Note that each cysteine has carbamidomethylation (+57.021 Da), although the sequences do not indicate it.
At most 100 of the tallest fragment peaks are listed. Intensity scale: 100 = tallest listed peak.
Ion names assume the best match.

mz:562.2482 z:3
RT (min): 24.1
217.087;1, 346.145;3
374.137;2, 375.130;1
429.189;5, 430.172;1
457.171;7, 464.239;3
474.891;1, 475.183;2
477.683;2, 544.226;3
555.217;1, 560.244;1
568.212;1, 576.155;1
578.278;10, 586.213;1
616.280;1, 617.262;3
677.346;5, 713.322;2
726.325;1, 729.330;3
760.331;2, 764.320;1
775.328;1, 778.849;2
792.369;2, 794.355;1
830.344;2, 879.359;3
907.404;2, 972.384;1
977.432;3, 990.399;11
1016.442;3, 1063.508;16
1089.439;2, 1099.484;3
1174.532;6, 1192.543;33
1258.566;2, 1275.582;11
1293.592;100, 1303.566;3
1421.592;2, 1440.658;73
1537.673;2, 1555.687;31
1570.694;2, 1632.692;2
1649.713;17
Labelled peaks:
374.137,b3-H2O
464.239,y3
475.183,b4-H2O
578.278,y4
677.346,y5
760.331,b6-H2O
792.369,y6
907.404,y7
1063.508,y8
1089.439,b9-H2O
1174.532,y9-H2O
1192.543,y9
1275.582,y10-H2O
1293.592,y10
1440.658,y11
1537.673,y12-H2O
1555.687,y12
Potential peptides:
  EDFTERDDVNWMK (prob. 99%)
Modified residues: none
Molecular formula: C72H105N19O26S
Monoisotopic mass: 1683.7199 Da
Mass error: +1.7 ppm
Matched intensity: 75%
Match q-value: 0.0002
Measured neutral mass: 1683.723 Da
Residues the ladder does not order: W11-K13

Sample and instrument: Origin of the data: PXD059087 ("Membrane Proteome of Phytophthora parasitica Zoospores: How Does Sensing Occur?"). The specimen is from Phytophthora nicotianae. The sample: material: zoospore flagella membrane fraction; time: zoospore stage; medium: V8 liquid medium, then 2% water agar for 7 days, zoospores released in water; extract: membrane-enriched (Mem-PER), SDS-PAGE gel band in-gel tryptic digest. Digest: trypsin. The mass spectrometer used for acquisition was timsTOF Pro.